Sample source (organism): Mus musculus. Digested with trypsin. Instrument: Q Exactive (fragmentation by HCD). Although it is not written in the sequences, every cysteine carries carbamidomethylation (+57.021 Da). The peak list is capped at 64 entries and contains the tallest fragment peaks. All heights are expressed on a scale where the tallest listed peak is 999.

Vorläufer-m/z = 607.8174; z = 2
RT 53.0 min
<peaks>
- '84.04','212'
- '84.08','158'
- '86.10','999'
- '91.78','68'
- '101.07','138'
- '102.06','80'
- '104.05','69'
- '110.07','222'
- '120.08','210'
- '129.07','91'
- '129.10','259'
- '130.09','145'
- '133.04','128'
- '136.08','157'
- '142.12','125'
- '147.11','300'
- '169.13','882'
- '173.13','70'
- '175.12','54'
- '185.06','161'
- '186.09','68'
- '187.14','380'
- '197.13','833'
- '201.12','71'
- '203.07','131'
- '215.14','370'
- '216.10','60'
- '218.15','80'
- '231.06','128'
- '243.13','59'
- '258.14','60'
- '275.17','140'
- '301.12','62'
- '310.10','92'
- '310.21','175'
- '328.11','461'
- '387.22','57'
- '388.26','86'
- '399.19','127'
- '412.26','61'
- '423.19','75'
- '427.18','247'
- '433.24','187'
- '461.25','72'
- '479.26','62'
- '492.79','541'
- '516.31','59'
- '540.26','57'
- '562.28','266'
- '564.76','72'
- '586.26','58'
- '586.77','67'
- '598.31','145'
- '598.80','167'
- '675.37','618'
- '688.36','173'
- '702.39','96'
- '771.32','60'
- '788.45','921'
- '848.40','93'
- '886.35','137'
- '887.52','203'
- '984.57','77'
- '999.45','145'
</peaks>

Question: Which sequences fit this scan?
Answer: DDPVILENTAK
Assignment confidence: almost certain

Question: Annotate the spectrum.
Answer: 84.04 (E-H2O immonium), 84.08 (K-NH3 immonium), 86.10 (L/I immonium), 102.06 (E immonium), 129.10 (y1-H2O), 130.09 (y1-NH3), 147.11 (y1), 169.13 (int(PV-CO)), 197.13 (int(PV)), 201.12 (y2-NH3), 203.07 (a2), 215.14 (int(LE-CO)), 216.10 (int(NT)), 218.15 (y2), 231.06 (b2), 243.13 (int(LE)), 310.10 (b3-H2O), 310.21 (int(PVI)), 328.11 (b3), 399.19 (a4), 427.18 (b4), 433.24 (y4), 492.79 (y9++), 540.26 (b5), 562.28 (y5), 675.37 (y6), 788.45 (y7), 887.52 (y8), 984.57 (y9)

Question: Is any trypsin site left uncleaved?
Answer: There are none.

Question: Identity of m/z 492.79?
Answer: Ion y9++ is the peak at m/z 492.79: the last 9 residues (PVILENTAK), charge 2+.